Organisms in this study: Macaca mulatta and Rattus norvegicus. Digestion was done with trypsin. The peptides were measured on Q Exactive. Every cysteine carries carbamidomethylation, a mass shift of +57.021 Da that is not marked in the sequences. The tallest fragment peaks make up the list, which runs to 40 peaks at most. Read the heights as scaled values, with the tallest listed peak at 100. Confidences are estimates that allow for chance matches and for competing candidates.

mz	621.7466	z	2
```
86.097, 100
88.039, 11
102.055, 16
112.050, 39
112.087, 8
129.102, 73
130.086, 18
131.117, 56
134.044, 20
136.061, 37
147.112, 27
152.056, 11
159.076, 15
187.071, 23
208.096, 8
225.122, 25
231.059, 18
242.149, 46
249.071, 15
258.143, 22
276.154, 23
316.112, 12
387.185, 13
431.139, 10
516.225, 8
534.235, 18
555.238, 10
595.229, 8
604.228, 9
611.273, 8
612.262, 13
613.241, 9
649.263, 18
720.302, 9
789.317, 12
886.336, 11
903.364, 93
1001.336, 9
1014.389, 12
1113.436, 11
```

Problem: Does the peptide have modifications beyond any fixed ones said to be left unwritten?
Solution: Yes, it is modified: phosphorylation on S4.

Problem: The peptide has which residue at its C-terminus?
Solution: Lysine, symbol K.

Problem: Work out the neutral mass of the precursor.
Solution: 1241.479 Da, i.e. (m/z − 1.00728) × 2.

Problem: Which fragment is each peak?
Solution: {"86.10": "immonium L/I", "88.04": "immonium D", "102.06": "immonium E", "129.10": "y1-H2O", "130.09": "y1-NH3", "147.11": "y1", "159.08": "internal AD-CO", "187.07": "internal AD", "225.12": "b2-NH3", "242.15": "b2", "258.14": "y2-H2O", "276.15": "y2", "316.11": "internal ADE", "387.19": "y3-H2O", "516.23": "y4-H2O", "534.24": "y4", "611.27": "b6-H3PO4", "649.26": "y5", "720.30": "y6", "789.32": "y7-H3PO4", "903.36": "y8-H3PO4", "1001.34": "y8"}

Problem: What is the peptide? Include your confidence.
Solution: LQNS[+79.9663]ADEEEK (secure)

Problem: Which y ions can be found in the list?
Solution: y1, y2, y4, y5, y6 and y8.

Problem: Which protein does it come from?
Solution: RNA polymerase-associated protein LEO1 (Leo1, Q641X2, Rattus norvegicus), residues 187 to 196.

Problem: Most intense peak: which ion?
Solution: The peak at m/z 86.097 is immonium L/I: the immonium ion of leucine or isoleucine.